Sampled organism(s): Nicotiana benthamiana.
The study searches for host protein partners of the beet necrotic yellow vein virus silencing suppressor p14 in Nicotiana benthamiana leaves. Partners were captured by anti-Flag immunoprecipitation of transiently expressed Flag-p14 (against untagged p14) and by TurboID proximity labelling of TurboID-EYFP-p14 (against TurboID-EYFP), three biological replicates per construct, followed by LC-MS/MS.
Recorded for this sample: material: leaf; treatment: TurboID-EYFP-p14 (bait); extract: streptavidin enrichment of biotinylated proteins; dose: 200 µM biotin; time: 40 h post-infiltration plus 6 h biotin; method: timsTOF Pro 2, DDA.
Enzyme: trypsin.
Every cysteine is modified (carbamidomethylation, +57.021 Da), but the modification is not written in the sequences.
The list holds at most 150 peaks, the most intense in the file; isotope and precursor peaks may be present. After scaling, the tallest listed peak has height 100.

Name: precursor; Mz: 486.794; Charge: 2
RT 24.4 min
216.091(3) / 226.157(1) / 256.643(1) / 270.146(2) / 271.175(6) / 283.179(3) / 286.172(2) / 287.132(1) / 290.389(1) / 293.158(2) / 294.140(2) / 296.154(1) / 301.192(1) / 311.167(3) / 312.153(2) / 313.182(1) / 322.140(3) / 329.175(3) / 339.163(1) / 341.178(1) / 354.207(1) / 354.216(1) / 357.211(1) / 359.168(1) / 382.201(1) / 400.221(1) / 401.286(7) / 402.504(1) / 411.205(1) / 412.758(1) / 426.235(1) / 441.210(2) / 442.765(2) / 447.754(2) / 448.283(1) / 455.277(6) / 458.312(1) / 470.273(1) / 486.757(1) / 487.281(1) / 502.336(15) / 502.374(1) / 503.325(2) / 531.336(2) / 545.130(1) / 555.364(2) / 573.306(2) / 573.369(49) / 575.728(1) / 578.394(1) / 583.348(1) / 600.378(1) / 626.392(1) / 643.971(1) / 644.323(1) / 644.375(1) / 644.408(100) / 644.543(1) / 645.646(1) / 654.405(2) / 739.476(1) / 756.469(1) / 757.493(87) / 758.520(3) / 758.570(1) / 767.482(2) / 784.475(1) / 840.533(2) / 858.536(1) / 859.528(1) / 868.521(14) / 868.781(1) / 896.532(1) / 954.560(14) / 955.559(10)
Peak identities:
271.175,y(2)-NH3
287.132,b(3)
357.211,int. ALAT
382.201,b(4)-H2O
400.221,b(4)
401.286,y(3)
502.336,y(4)
555.364,y(5)-H2O
573.369,y(5)
739.476,y(7)-H2O
757.493,y(7)
Best candidate: QSALATLIR [0.98]
Mods: none | Molecular formula: C42H77N13O13 | Share of listed intensity explained: 44% | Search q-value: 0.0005